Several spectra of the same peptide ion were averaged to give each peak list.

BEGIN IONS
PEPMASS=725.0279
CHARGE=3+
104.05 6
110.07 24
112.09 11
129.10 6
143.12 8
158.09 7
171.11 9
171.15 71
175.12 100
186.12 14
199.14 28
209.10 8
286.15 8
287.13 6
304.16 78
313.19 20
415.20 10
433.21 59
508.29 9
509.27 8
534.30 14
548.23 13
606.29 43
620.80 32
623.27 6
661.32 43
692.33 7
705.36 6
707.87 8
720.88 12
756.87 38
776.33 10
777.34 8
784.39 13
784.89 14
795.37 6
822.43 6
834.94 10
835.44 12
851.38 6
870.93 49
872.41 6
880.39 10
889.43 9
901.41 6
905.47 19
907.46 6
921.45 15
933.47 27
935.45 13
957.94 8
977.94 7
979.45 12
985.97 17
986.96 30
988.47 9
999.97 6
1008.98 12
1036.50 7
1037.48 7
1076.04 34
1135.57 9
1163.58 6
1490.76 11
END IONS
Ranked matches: {"VVNVGDVVE[+43.9898]VMVLDIDEER": 0.99}
Formula: C92H153N23O35S; Monoisotopic mass: 2172.0620 Da; Intensity explained: 42%; Protein's organism: Escherichia coli
Peak labels: 104.05 imm M; 112.09 imm R-NH3; 158.09 y1-NH3; 171.15 a2; 175.12 y1; 199.14 b2; 286.15 y2-H2O; 287.13 y2-NH3; 304.16 y2; 313.19 b3; 415.20 y3-H2O; 433.21 y3; 548.23 y4; 661.32 y5; 889.43 y7

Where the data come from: The sample was taken from Escherichia coli. Which fragmentation method? HCD.